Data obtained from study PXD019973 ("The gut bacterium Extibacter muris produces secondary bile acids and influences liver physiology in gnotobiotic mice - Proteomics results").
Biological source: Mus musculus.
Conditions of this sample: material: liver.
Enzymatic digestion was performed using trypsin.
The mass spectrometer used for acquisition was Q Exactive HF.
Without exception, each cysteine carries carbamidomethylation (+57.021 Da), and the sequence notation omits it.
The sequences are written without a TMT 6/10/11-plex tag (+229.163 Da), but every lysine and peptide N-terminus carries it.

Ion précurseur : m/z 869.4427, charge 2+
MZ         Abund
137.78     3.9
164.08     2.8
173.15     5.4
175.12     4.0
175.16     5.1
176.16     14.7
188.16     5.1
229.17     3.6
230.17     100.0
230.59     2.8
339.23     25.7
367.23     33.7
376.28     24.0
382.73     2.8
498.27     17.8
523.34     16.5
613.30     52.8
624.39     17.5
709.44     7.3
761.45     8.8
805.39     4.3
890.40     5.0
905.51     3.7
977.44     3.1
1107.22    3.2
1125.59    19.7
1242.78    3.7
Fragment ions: 230.17 intact tag, 339.23 a1, 367.23 b1, 376.28 y1, 498.27 b2, 523.34 y2, 613.30 b3, 624.39 y3, 761.45 y4, 890.40 b6, 905.51 y6, 977.44 b7, 1125.59 y8
Peptide call: HMN[Deamidated]GYGSHTFK [secure]
Calculated mass: 1736.8710 Da
Matched intensity: 83%
Bond coverage: 9 of 10
Measured neutral mass: 1736.871 Da
Residues whose order the peaks leave open: G4-Y5